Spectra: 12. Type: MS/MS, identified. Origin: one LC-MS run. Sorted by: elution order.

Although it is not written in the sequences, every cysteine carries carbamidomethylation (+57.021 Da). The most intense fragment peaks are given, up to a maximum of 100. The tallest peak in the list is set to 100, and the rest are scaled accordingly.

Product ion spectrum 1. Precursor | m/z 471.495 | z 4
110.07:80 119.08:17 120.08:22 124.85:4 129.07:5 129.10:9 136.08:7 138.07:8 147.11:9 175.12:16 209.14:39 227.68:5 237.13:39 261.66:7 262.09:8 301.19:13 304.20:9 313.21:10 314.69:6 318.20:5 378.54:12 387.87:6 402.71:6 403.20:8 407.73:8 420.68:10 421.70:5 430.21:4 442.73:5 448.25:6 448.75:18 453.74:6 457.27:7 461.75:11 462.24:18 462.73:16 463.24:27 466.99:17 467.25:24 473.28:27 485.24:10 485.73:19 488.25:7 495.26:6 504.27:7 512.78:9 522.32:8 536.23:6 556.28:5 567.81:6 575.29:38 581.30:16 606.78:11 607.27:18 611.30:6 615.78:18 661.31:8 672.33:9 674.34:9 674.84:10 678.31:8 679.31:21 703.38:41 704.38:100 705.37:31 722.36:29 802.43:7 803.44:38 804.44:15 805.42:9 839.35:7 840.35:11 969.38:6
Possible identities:
- RKPGTLQDQHFSQANR (prob. 99%)
Annotated peaks: 110.07 = imm(H) | 120.08 = imm(F) | 175.12 = y1 | 261.66 = b5-H2O^2 | 318.20 = b6-H2O^2 | 387.87 = b10^3 | 430.21 = y7^2 | 448.75 = b8^2 | 466.99 = parent-H2O^4 | 467.25 = parent-H2O^4 13C | 485.24 = y8-H2O^2 | 485.73 = y8-NH3^2 | 488.25 = y4 | 504.27 = b9-NH3^2 | 512.78 = b9^2 | 522.32 = b5-H2O | 575.29 = y5 | 581.30 = b10^2 | 606.78 = y10-H2O^2 | 607.27 = y10-NH3^2 | 615.78 = y10^2 | 672.33 = y11^2 | 722.36 = y6

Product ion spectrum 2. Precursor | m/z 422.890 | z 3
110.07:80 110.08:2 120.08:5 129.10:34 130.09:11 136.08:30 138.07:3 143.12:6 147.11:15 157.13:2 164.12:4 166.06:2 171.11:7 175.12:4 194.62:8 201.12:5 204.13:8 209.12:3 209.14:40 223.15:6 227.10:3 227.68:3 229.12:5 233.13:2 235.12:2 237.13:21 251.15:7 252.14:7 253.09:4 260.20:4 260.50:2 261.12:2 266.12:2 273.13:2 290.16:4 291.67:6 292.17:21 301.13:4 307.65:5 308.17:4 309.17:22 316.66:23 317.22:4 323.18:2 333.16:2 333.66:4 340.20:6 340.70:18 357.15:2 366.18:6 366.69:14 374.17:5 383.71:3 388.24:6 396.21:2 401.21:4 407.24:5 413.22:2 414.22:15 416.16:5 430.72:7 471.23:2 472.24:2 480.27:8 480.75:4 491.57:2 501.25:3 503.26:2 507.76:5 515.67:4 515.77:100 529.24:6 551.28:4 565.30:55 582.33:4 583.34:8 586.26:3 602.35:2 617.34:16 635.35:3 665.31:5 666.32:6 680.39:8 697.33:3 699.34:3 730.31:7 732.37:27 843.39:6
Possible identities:
- HVAVLDEDRGR (prob. 99%)
Annotated peaks: 110.07 = imm(H) | 143.12 = int. VA-CO | 171.11 = int. VA | 175.12 = y1 | 194.62 = y3^2 | 209.14 = a2 | 237.13 = b2 | 252.14 = y4^2 | 290.16 = b3-H2O | 307.65 = y5-H2O^2 | 308.17 = b3 | 309.17 = b6-H2O^2 | 316.66 = y5^2 | 374.17 = y6^2 | 388.24 = y3 | 407.24 = b4 | 430.72 = y7^2 | 515.77 = y9^2 | 565.30 = y10^2 | 617.34 = b6-H2O | 635.35 = b6 | 730.31 = y6-NH3 | 843.39 = y7-NH3
Another precursor seems to contribute: IDHYLGK (2+, m/z 423.23): 147.11 = y1 | 204.13 = y2 | 229.12 = b2 | 317.22 = y3 | 366.18 = b3 | 529.24 = b4 | 732.37 = y6

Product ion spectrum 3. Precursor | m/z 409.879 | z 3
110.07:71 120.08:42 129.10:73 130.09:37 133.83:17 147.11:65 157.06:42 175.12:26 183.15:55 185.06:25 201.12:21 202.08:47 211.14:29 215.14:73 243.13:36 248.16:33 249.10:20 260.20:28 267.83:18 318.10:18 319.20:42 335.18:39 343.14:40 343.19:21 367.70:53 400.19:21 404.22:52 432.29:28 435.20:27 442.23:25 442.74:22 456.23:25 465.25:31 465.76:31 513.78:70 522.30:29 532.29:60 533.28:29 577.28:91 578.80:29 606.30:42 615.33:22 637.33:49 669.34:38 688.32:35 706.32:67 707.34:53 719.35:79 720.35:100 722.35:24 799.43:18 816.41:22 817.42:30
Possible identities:
- SNPLFHQAASR (prob. 99%)
Annotated peaks: 110.07 = imm(H) | 120.08 = imm(F) | 175.12 = y1 | 185.06 = b2-NH3 | 202.08 = b2 | 335.18 = y6^2 | 400.19 = y7-NH3^2 | 404.22 = y4 | 465.25 = y8^2 | 465.76 = y8^2 13C | 513.78 = y9^2 | 532.29 = y5 | 669.34 = y6 | 816.41 = y7

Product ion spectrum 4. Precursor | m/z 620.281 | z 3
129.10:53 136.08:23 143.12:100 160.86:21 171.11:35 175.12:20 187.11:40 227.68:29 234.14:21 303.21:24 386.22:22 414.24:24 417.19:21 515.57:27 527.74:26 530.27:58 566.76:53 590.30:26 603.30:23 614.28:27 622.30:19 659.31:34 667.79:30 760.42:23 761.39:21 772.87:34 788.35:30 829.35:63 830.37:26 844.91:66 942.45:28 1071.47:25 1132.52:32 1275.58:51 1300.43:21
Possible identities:
- RMEPGEELEEEGSPGGR (prob. 99%)
Annotated peaks: 175.12 = y1 | 386.22 = y4 | 417.19 = b3 | 530.27 = y6 | 614.28 = parent-H2O^3 | 659.31 = y7 | 788.35 = y8 | 829.35 = b7 | 942.45 = b8 | 1071.47 = b9

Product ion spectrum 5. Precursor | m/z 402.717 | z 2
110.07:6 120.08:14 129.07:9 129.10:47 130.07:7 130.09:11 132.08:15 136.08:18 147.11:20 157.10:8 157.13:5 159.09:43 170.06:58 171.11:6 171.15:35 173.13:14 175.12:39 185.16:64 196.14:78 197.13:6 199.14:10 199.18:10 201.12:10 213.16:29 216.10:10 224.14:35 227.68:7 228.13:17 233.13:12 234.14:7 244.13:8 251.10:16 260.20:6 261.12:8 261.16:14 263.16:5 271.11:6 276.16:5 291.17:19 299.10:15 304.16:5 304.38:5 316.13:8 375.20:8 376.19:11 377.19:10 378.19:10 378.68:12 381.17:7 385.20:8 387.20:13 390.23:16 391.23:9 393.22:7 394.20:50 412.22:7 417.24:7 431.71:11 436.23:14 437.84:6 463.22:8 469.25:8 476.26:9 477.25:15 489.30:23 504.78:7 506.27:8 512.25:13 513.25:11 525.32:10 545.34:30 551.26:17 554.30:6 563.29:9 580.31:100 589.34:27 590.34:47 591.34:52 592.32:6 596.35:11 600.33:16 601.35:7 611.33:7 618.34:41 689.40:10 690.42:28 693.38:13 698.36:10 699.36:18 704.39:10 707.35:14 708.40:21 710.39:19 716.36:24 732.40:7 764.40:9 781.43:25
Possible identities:
- WEVVGSK (prob. 99%)
Annotated peaks: 129.10 = y1-H2O | 130.09 = y1-NH3 | 147.11 = y1 | 159.09 = imm(W) | 234.14 = y2 | 291.17 = y3 | 316.13 = b2 | 387.20 = a3 | 390.23 = y4 | 394.20 = parent-NH3^2 | 489.30 = y5 | 600.33 = y6-H2O | 618.34 = y6
Another precursor seems to contribute: ILDYSVHAER (3+, m/z 401.54): 175.12 = y1 | 304.16 = y2 | 375.20 = y3 | 512.25 = y4 | 611.33 = y5 | 698.36 = y6

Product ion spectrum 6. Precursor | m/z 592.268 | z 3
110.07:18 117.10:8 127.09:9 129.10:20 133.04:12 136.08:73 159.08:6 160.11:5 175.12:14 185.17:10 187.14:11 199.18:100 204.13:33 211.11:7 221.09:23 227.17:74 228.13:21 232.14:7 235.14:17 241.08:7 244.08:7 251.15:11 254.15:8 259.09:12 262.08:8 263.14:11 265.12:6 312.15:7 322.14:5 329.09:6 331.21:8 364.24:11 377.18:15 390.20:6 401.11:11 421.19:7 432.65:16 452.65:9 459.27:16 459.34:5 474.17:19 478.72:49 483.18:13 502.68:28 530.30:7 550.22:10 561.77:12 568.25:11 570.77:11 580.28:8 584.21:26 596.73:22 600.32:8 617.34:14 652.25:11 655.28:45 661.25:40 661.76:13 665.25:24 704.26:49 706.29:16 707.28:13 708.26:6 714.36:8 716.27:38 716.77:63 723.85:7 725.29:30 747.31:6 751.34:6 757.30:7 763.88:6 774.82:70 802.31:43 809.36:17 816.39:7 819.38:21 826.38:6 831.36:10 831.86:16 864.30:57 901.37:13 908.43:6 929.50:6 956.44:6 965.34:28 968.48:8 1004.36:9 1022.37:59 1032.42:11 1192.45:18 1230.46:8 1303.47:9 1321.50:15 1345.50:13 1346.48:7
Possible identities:
- LLVQECMVHDCADGK (prob. 99%)
Annotated peaks: 110.07 = imm(H) | 129.10 = y1-H2O | 133.04 = imm(C(cam)) | 199.18 = a2 | 204.13 = y2 | 227.17 = b2 | 390.20 = y4 | 550.22 = y5 | 596.73 = y10^2 | 652.25 = y11-H2O^2 | 661.25 = y11^2 | 665.25 = y6 | 716.27 = y12-H2O^2 | 716.77 = y12-NH3^2 | 725.29 = y12^2 | 774.82 = y13^2 | 802.31 = y7 | 831.36 = y14^2 | 831.86 = y14^2 13C | 901.37 = y8 | 956.44 = b8-NH3 | 1032.42 = y9 | 1192.45 = y10 | 1303.47 = y11-H2O | 1321.50 = y11

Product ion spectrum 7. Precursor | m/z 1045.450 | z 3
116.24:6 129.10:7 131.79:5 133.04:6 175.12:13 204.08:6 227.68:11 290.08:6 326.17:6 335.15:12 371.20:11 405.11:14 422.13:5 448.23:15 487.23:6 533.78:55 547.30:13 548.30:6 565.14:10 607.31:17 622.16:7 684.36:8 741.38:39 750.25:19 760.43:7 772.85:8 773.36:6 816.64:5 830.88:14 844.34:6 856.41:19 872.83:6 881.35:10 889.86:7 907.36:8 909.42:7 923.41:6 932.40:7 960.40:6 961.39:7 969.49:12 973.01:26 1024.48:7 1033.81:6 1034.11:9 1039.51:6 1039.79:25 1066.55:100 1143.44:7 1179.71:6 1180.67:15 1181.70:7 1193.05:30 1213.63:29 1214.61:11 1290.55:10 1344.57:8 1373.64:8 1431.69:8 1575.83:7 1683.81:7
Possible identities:
- CEDCGKPLSIEADDNGCFPLDGHVLCR (prob. 99%)
Annotated peaks: 133.04 = a1 | 175.12 = y1 | 290.08 = b2 | 326.17 = int. PLD | 335.15 = y2 | 371.20 = y6^2 | 405.11 = b3 | 448.23 = y3 | 533.78 = y9^2 | 547.30 = y4 | 565.14 = b4 | 607.31 = y10^2 | 622.16 = b5 | 684.36 = y5 | 741.38 = y6 | 750.25 = b6 | 772.85 = y13^2 | 844.34 = b15-NH3^2 | 856.41 = y7 | 881.35 = b16^2 | 923.41 = y16^2 | 932.40 = a8 | 960.40 = b8 | 961.39 = b17^2 | 969.49 = y8 | 1039.79 = parent-NH3^3 | 1066.55 = y9 | 1193.05 = y21^2 | 1213.63 = y10 | 1373.64 = y11

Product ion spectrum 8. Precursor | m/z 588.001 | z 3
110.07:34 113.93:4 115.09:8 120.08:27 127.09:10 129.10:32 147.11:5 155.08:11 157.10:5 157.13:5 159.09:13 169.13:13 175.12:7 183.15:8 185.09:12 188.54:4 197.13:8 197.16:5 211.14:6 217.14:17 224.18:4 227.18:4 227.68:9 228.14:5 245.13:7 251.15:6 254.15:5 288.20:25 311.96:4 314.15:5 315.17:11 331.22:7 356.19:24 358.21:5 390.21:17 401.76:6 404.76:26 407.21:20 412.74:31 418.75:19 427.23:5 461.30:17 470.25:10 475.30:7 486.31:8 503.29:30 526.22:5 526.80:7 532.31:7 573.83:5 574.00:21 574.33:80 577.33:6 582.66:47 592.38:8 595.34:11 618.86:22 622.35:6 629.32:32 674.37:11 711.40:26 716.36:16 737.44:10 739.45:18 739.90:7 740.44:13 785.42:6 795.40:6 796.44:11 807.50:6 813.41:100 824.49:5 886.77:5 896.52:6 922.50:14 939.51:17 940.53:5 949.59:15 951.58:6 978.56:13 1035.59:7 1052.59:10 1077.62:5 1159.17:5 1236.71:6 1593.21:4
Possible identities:
- FPLKPGVPLPSPEDLR (prob. 99%)
Annotated peaks: 120.08 = imm(F) | 175.12 = y1 | 217.14 = a2 | 245.13 = b2 | 254.15 = int. PGV | 288.20 = y2 | 315.17 = y5^2 | 358.21 = b3 | 407.21 = y7^2 | 418.75 = b8^2 | 475.30 = b9^2 | 486.31 = b4 | 592.38 = int. PLKPGV | 629.32 = y5 | 716.36 = y6 | 739.45 = b7 | 795.40 = y7-H2O | 813.41 = y7 | 949.59 = b9

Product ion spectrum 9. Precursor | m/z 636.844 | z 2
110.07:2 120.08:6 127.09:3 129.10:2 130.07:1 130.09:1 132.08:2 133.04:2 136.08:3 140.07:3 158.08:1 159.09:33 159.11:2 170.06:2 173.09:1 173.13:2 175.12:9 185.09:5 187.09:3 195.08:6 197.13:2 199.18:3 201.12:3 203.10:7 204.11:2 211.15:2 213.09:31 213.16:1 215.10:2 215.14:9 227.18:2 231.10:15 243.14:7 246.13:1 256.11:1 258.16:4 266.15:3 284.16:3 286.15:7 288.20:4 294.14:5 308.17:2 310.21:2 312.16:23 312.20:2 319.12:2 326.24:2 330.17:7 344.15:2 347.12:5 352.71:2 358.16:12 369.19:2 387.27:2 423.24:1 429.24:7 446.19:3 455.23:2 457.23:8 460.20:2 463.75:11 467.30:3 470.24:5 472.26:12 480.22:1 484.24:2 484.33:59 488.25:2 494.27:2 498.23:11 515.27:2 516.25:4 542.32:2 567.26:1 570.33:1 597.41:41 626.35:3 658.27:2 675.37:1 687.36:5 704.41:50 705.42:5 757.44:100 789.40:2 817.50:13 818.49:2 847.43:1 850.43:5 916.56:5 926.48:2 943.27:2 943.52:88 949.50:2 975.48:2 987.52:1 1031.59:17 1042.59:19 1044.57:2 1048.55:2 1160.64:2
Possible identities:
- ETVWCLPVLR (prob. 99%)
Annotated peaks: 133.04 = imm(C(cam)) | 159.09 = imm(W) | 173.13 = int. TV-CO | 175.12 = y1 | 197.13 = int. PV | 201.12 = int. TV | 203.10 = a2 | 211.15 = int. LP | 213.09 = b2-H2O | 213.16 = int. VL | 231.10 = b2 | 258.16 = int. VW-CO | 286.15 = int. VW | 288.20 = y2 | 310.21 = int. LPV | 312.16 = b3-H2O | 319.12 = int. WC-CO | 330.17 = b3 | 347.12 = int. WC | 387.27 = y3 | 446.19 = int. VWC | 463.75 = y7-NH3^2 | 467.30 = y4-NH3 | 472.26 = y7^2 | 484.33 = y4 | 488.25 = a4 | 498.23 = b4-H2O | 516.25 = b4 | 597.41 = y5 | 658.27 = b5-H2O | 757.44 = y6 | 943.52 = y7 | 1042.59 = y8
Another precursor seems to contribute: LEDVLPLAFTR (2+, m/z 637.36): 243.14 = b2 | 358.16 = b3 | 423.24 = y3 | 457.23 = b4 | 704.41 = y6 | 817.50 = y7 | 916.56 = y8 | 1031.59 = y9 | 1160.64 = y10

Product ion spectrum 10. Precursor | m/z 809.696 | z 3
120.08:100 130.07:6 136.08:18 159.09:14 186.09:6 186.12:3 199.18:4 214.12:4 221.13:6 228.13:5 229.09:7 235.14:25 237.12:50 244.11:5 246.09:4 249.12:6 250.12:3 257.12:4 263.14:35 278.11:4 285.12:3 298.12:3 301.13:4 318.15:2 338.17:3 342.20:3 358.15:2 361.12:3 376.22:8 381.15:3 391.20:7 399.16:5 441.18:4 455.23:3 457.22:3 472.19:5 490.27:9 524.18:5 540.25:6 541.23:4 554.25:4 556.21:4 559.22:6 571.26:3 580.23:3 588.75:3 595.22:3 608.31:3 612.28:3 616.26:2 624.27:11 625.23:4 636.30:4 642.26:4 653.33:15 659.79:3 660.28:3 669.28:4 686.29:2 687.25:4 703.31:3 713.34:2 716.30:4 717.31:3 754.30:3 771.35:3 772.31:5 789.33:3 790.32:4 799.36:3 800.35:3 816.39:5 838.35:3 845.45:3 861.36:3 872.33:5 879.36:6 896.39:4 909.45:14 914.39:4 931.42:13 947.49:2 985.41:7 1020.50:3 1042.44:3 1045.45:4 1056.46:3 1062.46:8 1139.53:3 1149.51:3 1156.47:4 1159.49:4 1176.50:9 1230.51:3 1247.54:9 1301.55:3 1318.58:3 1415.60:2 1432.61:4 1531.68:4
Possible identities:
- VYINYYDMNAANVGWNNSTFA (prob. 99%)
Annotated peaks: 120.08 = imm(F) | 136.08 = imm(Y) | 159.09 = imm(W) | 186.09 = int. NA | 186.12 = int. NV-CO | 214.12 = int. NV | 221.13 = int. TF-CO | 228.13 = int. IN | 229.09 = int. NN | 235.14 = a2 | 237.12 = y2 | 244.11 = int. GW | 246.09 = int. MN | 249.12 = int. TF | 257.12 = int. NAA | 263.14 = b2 | 278.11 = int. NY | 301.13 = int. WN | 338.17 = y3 | 358.15 = int. GWN | 361.12 = int. DMN | 376.22 = b3 | 391.20 = int. YIN | 441.18 = int. NYY | 457.22 = int. NVGW | 472.19 = int. GWNN | 490.27 = b4 | 556.21 = int. NYYD | 636.30 = b5-NH3 | 653.33 = b5 | 799.36 = b6-NH3 | 816.39 = b6 | 879.36 = y8-NH3 | 896.39 = y8 | 914.39 = b7-NH3 | 931.42 = b7 | 1062.46 = b8 | 1176.50 = b9 | 1230.51 = b10-NH3 | 1247.54 = b10 | 1301.55 = b11-NH3 | 1318.58 = b11 | 1415.60 = b12-NH3 | 1432.61 = b12 | 1531.68 = b13
Another precursor seems to contribute: LLDFGSLSNLQVTQPTVGM[+15.9949]NFK (3+, m/z 809.09): 342.20 = b3 | 612.28 = y5 | 909.45 = y8 | 947.49 = b9

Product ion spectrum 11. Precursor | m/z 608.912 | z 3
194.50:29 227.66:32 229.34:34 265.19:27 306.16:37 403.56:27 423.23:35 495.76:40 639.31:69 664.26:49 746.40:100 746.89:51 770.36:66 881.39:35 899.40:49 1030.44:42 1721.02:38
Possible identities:
- QMCMIMMEMTDFTR (prob. 90%)
Annotated peaks: 423.23 = y3 | 639.31 = y5 | 664.26 = b5 | 770.36 = y6 | 881.39 = y7-H2O | 899.40 = y7 | 1030.44 = y8

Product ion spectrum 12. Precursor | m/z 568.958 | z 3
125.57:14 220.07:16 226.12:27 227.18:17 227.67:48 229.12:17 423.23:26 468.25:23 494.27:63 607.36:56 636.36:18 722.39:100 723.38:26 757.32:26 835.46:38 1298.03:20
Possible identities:
- ECPQLELLDLAFTR (prob. 90%)
Annotated peaks: 226.12 = int. PQ | 229.12 = int. LD | 423.23 = y3 | 468.25 = int. PQLE | 494.27 = y4 | 607.36 = y5 | 722.39 = y6 | 757.32 = b6 | 835.46 = y7

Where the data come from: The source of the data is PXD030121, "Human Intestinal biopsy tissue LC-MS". The sample was taken from Homo sapiens. Proteomic analysis of colon biopsy tissue from ulcerative colitis patients, comparing responders and non-responders to infliximab, and severe versus mild disease without infliximab history. The aim is to identify candidate drug targets and predictors of non-response to infliximab. Sample conditions: material: colon biopsy tissue; clinical group: severe ulcerative colitis; treatment: none (no infliximab history). The peptides result from digestion with trypsin. Fragment spectra were generated by HCD and measured on Orbitrap Exploris 480.